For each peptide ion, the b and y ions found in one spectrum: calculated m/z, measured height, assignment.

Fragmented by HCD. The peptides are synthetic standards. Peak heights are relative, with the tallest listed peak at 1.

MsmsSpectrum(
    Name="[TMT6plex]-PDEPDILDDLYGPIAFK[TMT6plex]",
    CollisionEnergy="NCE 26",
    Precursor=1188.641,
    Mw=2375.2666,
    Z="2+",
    peaks={
    376.276: (0.450, "y1+"),
    442.250: (1.000, "b2+"),
    523.344: (0.320, "y2+"),
    571.292: (0.780, "b3+"),
    594.381: (0.410, "y3+"),
    668.345: (0.020, "b4+"),
    783.372: (0.550, "b5+"),
    804.518: (0.200, "y5+"),
    861.540: (0.340, "y6+"),
    896.456: (0.120, "b6+"),
    903.498: (0.010, "y14++"),
    1009.540: (0.110, "b7+"),
    1024.603: (0.140, "y7+"),
    1124.567: (0.370, "b8+"),
    1137.687: (0.370, "y8+"),
    1239.594: (0.350, "b9+"),
    1252.714: (0.250, "y9+"),
    1352.678: (0.080, "b10+"),
    1367.741: (0.060, "y10+"),
    1480.825: (0.050, "y11+"),
    1515.742: (0.080, "b11+"),
    1572.763: (0.050, "b12+"),
    1593.909: (0.090, "y12+"),
    1782.900: (0.030, "b14+"),
    1853.937: (0.010, "b15+"),
    1935.031: (0.020, "y15+")
}
)

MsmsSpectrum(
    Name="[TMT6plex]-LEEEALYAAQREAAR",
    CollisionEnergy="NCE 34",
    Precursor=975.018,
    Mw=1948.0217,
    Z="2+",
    peaks={
    175.119: (0.667, "y1+"),
    317.193: (0.267, "y3+"),
    343.254: (1.000, "b1+"),
    446.236: (0.267, "y4+"),
    472.297: (0.600, "b2+"),
    601.339: (0.600, "b3+"),
    602.337: (0.133, "y5+"),
    674.852: (0.133, "y12++"),
    730.395: (0.667, "y6+"),
    739.373: (0.133, "y13++"),
    801.433: (0.867, "y7+"),
    872.470: (0.133, "y8+"),
    887.962: (0.267, "b14++"),
    914.503: (0.867, "b6+"),
    1035.533: (0.133, "y9+"),
    1077.567: (0.400, "b7+"),
    1148.604: (0.333, "b8+"),
    1219.654: (0.400, "y11+"),
    1348.697: (0.133, "y12+"),
    1774.917: (0.267, "b14+")
}
)

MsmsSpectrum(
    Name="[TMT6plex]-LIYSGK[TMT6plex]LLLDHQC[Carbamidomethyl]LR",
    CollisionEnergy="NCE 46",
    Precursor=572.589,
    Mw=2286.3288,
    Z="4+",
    peaks={
    175.119: (0.570, "y1+"),
    288.203: (0.140, "y2+"),
    343.254: (0.790, "b1+"),
    357.179: (0.110, "y5++"),
    448.234: (0.270, "y3+"),
    456.338: (0.730, "b2+"),
    560.860: (1.000, "b6++"),
    576.292: (0.480, "y4+"),
    617.402: (0.380, "b7++"),
    619.402: (0.230, "b3+"),
    673.944: (0.160, "b8++"),
    706.434: (0.080, "b4+"),
    713.351: (0.590, "y5+"),
    730.486: (0.040, "b9++"),
    763.455: (0.090, "b5+"),
    788.000: (0.120, "b10++"),
    828.378: (0.220, "y6+"),
    834.974: (0.030, "y12++"),
    916.506: (0.030, "y13++"),
    941.462: (0.130, "y7+"),
    1054.546: (0.050, "y8+")
}
)

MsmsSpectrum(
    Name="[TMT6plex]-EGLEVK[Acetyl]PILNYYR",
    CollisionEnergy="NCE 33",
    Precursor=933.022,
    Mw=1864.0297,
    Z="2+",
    peaks={
    175.119: (0.470, "y1+"),
    338.182: (0.080, "y2+"),
    359.213: (0.640, "b1+"),
    416.234: (0.310, "b2+"),
    464.271: (0.140, "b6++"),
    501.246: (0.090, "y3+"),
    512.797: (0.030, "b7++"),
    529.318: (0.410, "b3+"),
    569.339: (0.050, "b8++"),
    615.289: (0.110, "y4+"),
    625.882: (0.020, "b9++"),
    658.361: (0.740, "b4+"),
    728.373: (0.090, "y5+"),
    757.429: (0.470, "b5+"),
    764.435: (0.070, "b11++"),
    841.457: (0.030, "y6+"),
    927.535: (1.000, "b6+"),
    938.509: (0.660, "y7+"),
    1024.588: (0.040, "b7+"),
    1108.615: (0.250, "y8+"),
    1137.672: (0.120, "b8+"),
    1207.683: (0.210, "y9+"),
    1250.756: (0.050, "b9+"),
    1336.726: (0.150, "y10+"),
    1364.799: (0.050, "b10+"),
    1449.810: (0.030, "y11+"),
    1506.832: (0.130, "y12+"),
    1527.862: (0.020, "b11+"),
    1690.925: (0.030, "b12+")
}
)

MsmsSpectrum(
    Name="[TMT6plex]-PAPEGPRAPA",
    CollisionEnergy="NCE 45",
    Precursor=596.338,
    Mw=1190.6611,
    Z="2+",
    peaks={
    187.108: (0.870, "y2+"),
    258.145: (0.120, "y3+"),
    327.223: (0.080, "b1+"),
    398.260: (0.960, "b2+"),
    414.246: (0.040, "y4+"),
    467.769: (0.290, "b7++"),
    503.288: (0.070, "b8++"),
    511.299: (0.160, "y5+"),
    568.320: (1.000, "y6+"),
    624.355: (0.540, "b4+"),
    681.377: (0.520, "b5+"),
    697.363: (0.070, "y7+"),
    794.416: (0.480, "y8+"),
    865.453: (0.140, "y9+")
}
)

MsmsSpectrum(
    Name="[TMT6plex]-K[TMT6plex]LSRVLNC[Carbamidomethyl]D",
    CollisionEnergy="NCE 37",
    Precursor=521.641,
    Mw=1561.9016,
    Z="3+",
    peaks={
    134.045: (0.333, "y1+"),
    294.075: (1.000, "y2+"),
    294.218: (0.697, "b1++"),
    350.760: (0.303, "b2++"),
    394.276: (0.303, "b3++"),
    408.118: (0.182, "y3+"),
    472.326: (0.303, "b4++"),
    578.403: (0.242, "b6++"),
    635.424: (0.515, "b7++"),
    863.404: (0.121, "y7+"),
    976.488: (0.212, "y8+")
}
)

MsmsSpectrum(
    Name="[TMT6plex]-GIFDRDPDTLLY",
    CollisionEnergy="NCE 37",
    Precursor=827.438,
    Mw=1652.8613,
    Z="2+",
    peaks={
    182.081: (0.070, "y1+"),
    287.192: (0.110, "b1+"),
    295.165: (0.090, "y2+"),
    400.276: (0.150, "b2+"),
    467.253: (0.570, "b6++"),
    515.780: (0.030, "b7++"),
    547.344: (0.110, "b3+"),
    573.293: (1.000, "b8++"),
    623.817: (0.300, "b9++"),
    624.324: (0.210, "y5+"),
    662.371: (0.390, "b4+"),
    680.359: (0.410, "b10++"),
    721.377: (0.030, "y6+"),
    736.901: (0.270, "b11++"),
    933.499: (0.140, "b6+"),
    992.505: (0.210, "y8+"),
    1107.532: (0.020, "y9+"),
    1145.579: (0.110, "b8+"),
    1246.627: (0.070, "b9+"),
    1254.600: (0.060, "y10+"),
    1359.711: (0.050, "b10+"),
    1367.684: (0.020, "y11+")
}
)